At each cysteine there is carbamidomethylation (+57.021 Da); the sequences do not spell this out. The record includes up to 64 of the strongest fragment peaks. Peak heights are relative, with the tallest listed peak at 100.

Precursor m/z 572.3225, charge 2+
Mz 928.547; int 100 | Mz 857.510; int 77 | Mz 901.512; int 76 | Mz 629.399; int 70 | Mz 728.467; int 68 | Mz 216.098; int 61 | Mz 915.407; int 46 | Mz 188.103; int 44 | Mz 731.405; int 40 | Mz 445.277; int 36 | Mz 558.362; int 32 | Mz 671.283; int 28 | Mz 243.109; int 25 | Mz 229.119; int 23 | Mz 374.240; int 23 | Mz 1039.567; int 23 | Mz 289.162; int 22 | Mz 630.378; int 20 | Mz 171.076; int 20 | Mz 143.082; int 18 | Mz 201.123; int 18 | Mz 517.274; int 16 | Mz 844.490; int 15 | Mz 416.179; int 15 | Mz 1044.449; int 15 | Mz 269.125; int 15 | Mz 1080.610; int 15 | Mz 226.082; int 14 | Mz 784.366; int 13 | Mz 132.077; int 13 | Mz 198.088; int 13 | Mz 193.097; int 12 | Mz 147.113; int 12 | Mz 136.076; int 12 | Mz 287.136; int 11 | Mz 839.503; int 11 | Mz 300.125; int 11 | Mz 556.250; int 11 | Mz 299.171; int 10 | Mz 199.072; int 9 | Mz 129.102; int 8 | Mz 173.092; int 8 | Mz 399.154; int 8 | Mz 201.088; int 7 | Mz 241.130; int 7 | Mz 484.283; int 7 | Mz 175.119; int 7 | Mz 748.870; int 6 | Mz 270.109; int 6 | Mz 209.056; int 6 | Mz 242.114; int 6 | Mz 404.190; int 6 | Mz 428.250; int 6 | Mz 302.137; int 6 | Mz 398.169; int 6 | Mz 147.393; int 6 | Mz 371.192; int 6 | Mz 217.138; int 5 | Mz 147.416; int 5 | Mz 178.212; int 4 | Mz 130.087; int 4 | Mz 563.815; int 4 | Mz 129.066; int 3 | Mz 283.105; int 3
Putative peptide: NTAEVALANLK [0.99]
PTMs: none; Formula: C49H86N14O17; Monoisotopic mass: 1142.6295 Da; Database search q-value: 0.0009; Precursor neutral mass: 1142.630 Da; Order not shown by the fragments: N1-T2, N9-L10
Assigned peaks:
147.113  y1
374.240  y3
445.277  y4
558.362  y5
629.399  y6
728.467  y7
857.510  y8
928.547  y9
216.098  b2
287.136  b3
416.179  b4
129.102  y1-H2O
130.087  y1-NH3
428.250  y4-NH3
839.503  y8-H2O
198.088  b2-H2O
199.072  b2-NH3
269.125  b3-H2O
270.109  b3-NH3
398.169  b4-H2O
399.154  b4-NH3
188.103  a2
563.815  p-NH3^2
173.092  internal TA
201.088  internal AE
201.123  internal EV-CO
229.119  internal EV
299.171  internal LAN
302.137  internal TAE
371.192  internal AEVA

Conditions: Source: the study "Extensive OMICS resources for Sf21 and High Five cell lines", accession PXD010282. Organisms in this study: Spodoptera frugiperda and Trichoplusia ni. Experimental condition: strain: High Five; material: cells; extract: tryptic peptides, high pH reversed-phase prefractionated; method: MaxQuant Andromeda peak list, HCD FTMS. The digest was prepared with trypsin. Fragment peaks have been charge-reduced to 1+ wherever their charge could be determined.